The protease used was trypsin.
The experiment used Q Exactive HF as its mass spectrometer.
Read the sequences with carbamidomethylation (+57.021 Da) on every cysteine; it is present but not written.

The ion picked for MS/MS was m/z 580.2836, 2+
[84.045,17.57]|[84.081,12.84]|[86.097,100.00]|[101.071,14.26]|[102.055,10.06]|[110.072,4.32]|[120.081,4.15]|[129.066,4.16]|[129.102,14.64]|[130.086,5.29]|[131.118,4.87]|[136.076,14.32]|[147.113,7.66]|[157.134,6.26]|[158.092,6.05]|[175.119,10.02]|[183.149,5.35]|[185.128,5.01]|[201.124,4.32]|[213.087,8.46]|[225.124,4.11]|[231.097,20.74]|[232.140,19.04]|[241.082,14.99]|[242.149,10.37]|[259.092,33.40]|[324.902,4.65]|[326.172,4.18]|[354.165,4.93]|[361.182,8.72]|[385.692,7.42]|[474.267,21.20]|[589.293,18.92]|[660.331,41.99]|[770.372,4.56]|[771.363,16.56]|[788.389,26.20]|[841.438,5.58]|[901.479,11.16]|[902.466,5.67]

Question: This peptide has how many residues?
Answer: Peptide length = 10 residues.

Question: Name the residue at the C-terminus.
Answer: Arginine (R)

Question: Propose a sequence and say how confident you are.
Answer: EEIQADLEGR
Match confidence: 99%

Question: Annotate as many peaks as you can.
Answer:
| m/z | ion |
|---|---|
| 84.045 | immonium E-H2O |
| 86.097 | immonium L/I |
| 101.071 | immonium Q |
| 102.055 | a1 |
| 158.092 | y1-NH3 |
| 175.119 | y1 |
| 231.097 | a2 |
| 232.140 | y2 |
| 241.082 | b2-H2O |
| 242.149 | int. IQ |
| 259.092 | b2 |
| 354.165 | b3-H2O |
| 361.182 | y3 |
| 385.692 | y7-H2O(2+) |
| 474.267 | y4 |
| 589.293 | y5 |
| 660.331 | y6 |
| 770.372 | y7-H2O |
| 771.363 | y7-NH3 |
| 788.389 | y7 |
| 901.479 | y8 |

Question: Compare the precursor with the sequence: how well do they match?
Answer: Expected m/z 580.2831; deviation +0.8 ppm.